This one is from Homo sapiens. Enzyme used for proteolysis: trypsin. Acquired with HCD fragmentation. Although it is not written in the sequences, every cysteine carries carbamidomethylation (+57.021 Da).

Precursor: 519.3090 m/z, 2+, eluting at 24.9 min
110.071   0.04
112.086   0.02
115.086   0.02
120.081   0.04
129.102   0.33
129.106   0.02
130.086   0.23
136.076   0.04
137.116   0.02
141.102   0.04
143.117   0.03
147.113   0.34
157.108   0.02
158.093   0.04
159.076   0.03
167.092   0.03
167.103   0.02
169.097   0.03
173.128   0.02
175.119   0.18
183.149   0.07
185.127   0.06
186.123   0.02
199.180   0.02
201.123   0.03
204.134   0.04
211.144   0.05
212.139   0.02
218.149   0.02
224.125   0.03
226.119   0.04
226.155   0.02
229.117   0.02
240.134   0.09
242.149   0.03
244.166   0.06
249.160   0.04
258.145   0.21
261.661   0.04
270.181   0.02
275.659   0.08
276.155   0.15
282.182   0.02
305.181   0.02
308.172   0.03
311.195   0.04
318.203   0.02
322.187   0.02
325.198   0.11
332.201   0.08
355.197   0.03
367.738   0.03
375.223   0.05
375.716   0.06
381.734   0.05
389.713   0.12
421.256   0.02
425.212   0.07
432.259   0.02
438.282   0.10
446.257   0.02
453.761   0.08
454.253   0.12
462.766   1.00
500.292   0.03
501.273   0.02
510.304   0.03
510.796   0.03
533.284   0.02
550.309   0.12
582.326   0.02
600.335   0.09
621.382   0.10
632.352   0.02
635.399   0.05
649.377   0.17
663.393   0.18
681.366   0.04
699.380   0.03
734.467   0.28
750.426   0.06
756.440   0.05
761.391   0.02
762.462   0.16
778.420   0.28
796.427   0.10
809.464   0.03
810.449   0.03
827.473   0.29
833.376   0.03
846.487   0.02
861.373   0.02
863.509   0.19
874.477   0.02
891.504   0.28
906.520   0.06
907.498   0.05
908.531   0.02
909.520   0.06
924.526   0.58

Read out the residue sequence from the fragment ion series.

The neutral mass is 1036.603 Da for the 2+ precursor at m/z 519.3090.

y ladder, read from the C-terminal end, beginning with water plus a proton (19.018):
y1 147.113: +128.095 = K
y2 276.155: +129.042 = E
y3 375.223: +99.068 = V
y5 600.335: +225.112 = a gap that fits P + Q (order open)
y6 756.440: +156.105 = R
y7 827.473: +71.033 = A
y8 924.526: +97.053 = P
Difference between MH+ and the last y ion: 113.08 = L/I

b series, N-terminal residue first, counted from a proton (1.007):
b2 211.144: +210.137 = a gap that fits L/I + P (order open)
b3 282.182: +71.038 = A
b4 438.282: +156.100 = R
b6 663.393: +225.111 = a gap that fits P + Q (order open)
b7 762.462: +99.069 = V
b8 891.504: +129.042 = E
From the end of the b ladder to the whole peptide (MH+, less water): 128.10 = K

Combined: LPAR<225.111>VEK. These steps give only the mass of each gap. Leu and Ile weigh the same, so both are written L.

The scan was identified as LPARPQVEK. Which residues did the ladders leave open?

225.111 Da is PQ, whose residues add up to 225.111.
Total: 1036.603 Da calculated, 1036.603 Da from the precursor.

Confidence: 99%
Matched peaks: y(1) = 147.113, y(2) = 276.155, y(3) = 375.223, y(5) = 600.335, y(6) = 756.440, y(7) = 827.473, y(8) = 924.526, y(8)++ = 462.766, b(2) = 211.144, b(3) = 282.182, b(4) = 438.282, b(6) = 663.393, b(6)++ = 332.201, b(7) = 762.462, b(7)++ = 381.734, b(8) = 891.504, b(8)++ = 446.257, y(1)-H2O = 129.102, y(1)-NH3 = 130.086, y(2)-H2O = 258.145, y(5)-H2O = 582.326, y(7)-H2O = 809.464, y(7)-NH3 = 810.449, y(8)-H2O = 906.520, y(8)-NH3 = 907.498, y(8)-H2O++ = 453.761, y(8)-NH3++ = 454.253, b(4)-NH3 = 421.256, b(8)-NH3 = 874.477, a(2) = 183.149, a(6) = 635.399, a(7) = 734.467, a(8) = 863.509, p-H2O++ = 510.304, p-NH3++ = 510.796, PA-CO internal = 141.102, PA internal = 169.097, VE-CO internal = 201.123, PQ internal = 226.119, VE internal = 229.117, PAR internal = 325.198, PARPQ internal = 550.309, PARPQV internal = 649.377, R-NH3 immonium = 112.086